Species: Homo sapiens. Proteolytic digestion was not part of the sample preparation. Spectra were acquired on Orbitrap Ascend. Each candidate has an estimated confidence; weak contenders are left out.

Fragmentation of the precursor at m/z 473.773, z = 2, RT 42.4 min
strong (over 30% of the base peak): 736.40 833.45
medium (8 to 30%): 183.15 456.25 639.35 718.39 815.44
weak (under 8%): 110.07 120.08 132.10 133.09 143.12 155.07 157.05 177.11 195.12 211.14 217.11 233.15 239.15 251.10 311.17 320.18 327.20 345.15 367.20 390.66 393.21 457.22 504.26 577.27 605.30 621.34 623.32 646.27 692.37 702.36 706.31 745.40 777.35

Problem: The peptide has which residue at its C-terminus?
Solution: L/I = leucine or isoleucine.

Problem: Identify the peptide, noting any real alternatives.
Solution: IPPPATHTL 99%

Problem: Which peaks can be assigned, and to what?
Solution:
y7	736.40
y8	833.45
b8	815.44
y7-H2O	718.39
y6	639.35
a2	183.15
b2	211.14
y6-H2O	621.34
PPATH internal	504.26
y2	233.15
y6²⁺	320.18
y1	132.10
PPAT internal	367.20
PPATHT internal	605.30
y6-H2O²⁺	311.17
immonium H	110.07

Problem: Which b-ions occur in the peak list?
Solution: b2 and b8.

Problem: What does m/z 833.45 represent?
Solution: The peak at m/z 833.45 is assigned to y8, which represents the last 8 residues (PPPATHTL), charge 1+.